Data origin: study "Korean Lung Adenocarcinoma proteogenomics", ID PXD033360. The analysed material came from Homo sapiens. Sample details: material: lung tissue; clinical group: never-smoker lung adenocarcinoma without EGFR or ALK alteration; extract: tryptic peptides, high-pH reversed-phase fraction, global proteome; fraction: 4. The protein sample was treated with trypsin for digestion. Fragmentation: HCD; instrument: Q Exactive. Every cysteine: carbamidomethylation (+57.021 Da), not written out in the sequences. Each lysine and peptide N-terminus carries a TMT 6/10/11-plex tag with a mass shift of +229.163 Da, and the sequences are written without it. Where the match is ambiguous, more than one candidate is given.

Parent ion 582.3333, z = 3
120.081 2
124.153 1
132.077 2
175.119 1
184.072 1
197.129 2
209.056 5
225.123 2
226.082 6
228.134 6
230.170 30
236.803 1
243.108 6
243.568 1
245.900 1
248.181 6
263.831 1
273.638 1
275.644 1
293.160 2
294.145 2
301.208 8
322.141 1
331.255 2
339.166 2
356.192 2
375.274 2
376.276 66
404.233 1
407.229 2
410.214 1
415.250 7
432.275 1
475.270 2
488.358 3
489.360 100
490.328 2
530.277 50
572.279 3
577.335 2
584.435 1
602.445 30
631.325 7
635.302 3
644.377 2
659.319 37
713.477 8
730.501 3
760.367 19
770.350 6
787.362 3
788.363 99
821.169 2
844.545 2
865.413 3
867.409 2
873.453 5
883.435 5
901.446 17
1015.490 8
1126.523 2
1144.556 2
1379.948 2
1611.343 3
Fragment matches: 376.276 y1 +K, 489.360 y2 +L, 602.445 y3 +L, 730.501 y4 +Q, 844.545 y5 +N, 301.208 b1 +A, 415.250 b2 +N, 530.277 b3 +D, 659.319 b4 +E, 788.363 b5 +E, 901.446 b6 +L, 1015.490 b7 +N, 584.435 y3-H2O, 713.477 y4-NH3, 770.350 b5-H2O, 883.435 b6-H2O, 1126.523 b8-NH3, 631.325 a4, 760.367 a5, 873.453 a6, 228.134 int(LN), 243.108 int(NQ), 356.192 int(LNQ), 230.170 whole tag
Best hit: ANDEELNQLLK (0.99)
Error: +0.5 ppm | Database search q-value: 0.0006 | Neutral mass: 1743.978 Da | Termini: one end was not made by the enzyme | Residues whose order the peaks leave open: none